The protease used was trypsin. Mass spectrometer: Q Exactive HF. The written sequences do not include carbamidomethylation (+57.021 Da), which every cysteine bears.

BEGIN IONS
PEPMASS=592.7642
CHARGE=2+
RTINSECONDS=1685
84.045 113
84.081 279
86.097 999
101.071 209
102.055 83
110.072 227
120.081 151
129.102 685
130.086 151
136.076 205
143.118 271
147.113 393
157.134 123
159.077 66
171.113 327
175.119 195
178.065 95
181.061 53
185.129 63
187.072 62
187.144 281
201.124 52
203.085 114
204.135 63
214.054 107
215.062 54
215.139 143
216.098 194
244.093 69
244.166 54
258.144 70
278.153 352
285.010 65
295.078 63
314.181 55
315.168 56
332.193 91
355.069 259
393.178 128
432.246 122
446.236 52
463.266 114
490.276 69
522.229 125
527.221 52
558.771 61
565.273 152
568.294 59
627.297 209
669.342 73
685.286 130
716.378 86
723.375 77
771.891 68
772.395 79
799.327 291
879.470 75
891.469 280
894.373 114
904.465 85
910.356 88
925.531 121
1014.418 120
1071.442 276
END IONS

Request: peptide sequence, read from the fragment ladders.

For precursor m/z 592.7642 and charge 2+: neutral mass 1183.514 Da.

y ladder (C-terminus first), start = water + proton (19.018):
y1 147.113: +128.095 = K
y2 278.153: +131.040 = M
y3 393.178: +115.025 = D
y5 685.286: +292.108 = a gap that could be E + Y
y6 799.327: +114.041 = N
y8 1014.418: +215.091 = a gap that could be N + T, or Q + S
y9 1071.442: +57.024 = G
MH+ - last y ion: 113.08 = L/I

b-ion series, N-terminus onward, starting at 1.007 (a proton):
b2 171.113: +170.106 = a gap that could be A + V, or G + L/I
b3 258.144: +87.031 = S

Between the cleavages of b 258.144 and y 799.327, by the precursor mass: 128.06 = Q

So far the sequence reads LGSQN(292.108 Da)DMK, with masses in place of the unread parts. Any L could be I.

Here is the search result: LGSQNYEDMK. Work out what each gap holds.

292.108 Da is YE, whose residues add up to 292.106.
Calculated mass 1183.518 Da; observed 1183.514 Da.

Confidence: 0.99
Fragment annotation:
- 147.113: y1
- 278.153: y2
- 393.178: y3
- 685.286: y5
- 799.327: y6
- 1014.418: y8
- 1071.442: y9
- 171.113: b2
- 258.144: b3
- 129.102: y1-H2O
- 130.086: y1-NH3
- 910.356: y7-NH3
- 527.221: y9-H2O²⁺
- 143.118: a2
- 84.045: imm(E-H2O)
- 84.081: imm(K-NH3)
- 86.097: imm(L/I)
- 101.071: imm(Q)
- 102.055: imm(E)
- 136.076: imm(Y)